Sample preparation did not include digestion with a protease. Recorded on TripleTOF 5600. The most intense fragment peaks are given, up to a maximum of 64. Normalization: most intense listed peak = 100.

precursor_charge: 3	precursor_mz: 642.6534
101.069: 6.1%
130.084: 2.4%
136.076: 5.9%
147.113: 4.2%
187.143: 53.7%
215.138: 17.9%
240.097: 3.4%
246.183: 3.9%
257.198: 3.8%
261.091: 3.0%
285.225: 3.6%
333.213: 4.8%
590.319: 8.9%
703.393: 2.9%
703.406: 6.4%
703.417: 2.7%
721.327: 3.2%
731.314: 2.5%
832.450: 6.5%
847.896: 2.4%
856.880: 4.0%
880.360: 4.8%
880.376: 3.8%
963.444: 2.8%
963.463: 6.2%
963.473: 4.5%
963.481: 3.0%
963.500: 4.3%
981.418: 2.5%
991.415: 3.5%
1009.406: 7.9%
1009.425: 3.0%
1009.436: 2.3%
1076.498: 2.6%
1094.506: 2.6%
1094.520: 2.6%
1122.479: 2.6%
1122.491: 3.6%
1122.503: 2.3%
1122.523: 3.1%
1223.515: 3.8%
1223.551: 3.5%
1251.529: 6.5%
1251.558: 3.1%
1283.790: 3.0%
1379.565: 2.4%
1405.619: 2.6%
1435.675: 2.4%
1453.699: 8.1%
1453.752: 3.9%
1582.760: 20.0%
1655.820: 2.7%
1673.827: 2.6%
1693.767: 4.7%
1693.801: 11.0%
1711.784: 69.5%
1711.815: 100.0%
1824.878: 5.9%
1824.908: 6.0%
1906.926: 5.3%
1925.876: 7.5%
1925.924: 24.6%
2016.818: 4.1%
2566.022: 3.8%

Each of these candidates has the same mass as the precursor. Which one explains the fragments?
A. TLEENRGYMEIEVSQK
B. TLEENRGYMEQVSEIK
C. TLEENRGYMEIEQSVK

C. A count of matched b and y ions gives 13 for A, 12 for B and 15 for C.

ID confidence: very high, 99%
Peak labels:
101.069 Imm-Q
130.084 y1-NH3
136.076 Imm-Y
147.113 y1
187.143 a2
215.138 b2
246.183 y2
261.091 int(ME)
333.213 y3
590.319 y5
703.393 y6
832.450 y7
847.896 y14-NH3++
963.444 b8
963.463 parent++
963.481 y8
1076.498 b9-H2O
1094.506 b9
1223.551 b10
1435.675 y12-H2O
1453.699 y12
1582.760 y13
1693.801 y14-H2O
1711.784 y14
1824.878 y15
1925.924 parent